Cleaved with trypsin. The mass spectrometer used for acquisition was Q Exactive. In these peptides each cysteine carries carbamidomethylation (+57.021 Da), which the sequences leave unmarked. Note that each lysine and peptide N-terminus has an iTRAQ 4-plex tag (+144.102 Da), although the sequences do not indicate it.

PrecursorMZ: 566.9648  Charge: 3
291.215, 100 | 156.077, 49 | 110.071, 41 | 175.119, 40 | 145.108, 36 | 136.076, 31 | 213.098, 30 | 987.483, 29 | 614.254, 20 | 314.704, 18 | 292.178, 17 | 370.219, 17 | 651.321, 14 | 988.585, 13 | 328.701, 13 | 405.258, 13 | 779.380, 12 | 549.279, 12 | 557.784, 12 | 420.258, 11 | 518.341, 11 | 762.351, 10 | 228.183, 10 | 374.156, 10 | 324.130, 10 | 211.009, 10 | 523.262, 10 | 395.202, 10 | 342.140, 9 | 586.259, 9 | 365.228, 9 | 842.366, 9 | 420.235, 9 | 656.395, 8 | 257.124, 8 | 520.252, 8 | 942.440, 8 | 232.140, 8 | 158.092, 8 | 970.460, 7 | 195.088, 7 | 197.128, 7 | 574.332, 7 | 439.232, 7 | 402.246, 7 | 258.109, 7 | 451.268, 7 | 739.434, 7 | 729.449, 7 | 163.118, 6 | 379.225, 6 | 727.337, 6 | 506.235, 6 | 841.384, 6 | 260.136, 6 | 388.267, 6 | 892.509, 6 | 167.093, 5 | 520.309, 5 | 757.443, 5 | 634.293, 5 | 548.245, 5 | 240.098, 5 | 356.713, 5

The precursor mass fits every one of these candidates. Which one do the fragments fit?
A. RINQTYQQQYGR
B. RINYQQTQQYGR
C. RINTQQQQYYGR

Selected: A, RINQTYQQQYGR. Matched ions (b and y): 11 for A, 5 for B and 6 for C.

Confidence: very strong, 99%
Fragment matches: y1 175.119; whole tag 145.108; Imm-Y 136.076; b5-H2O++ 370.219; y5 651.321; b4++ 328.701; y6 779.380; y6-NH3 762.351; y4 523.262; y3 395.202; b4 656.395; y7 942.440; y2 232.140; y1-NH3 158.092; b5-H2O 739.434; a5 729.449; b5++ 379.225; y4-NH3 506.235; b5 757.443; y5-NH3 634.293; int(YQQQ) 548.245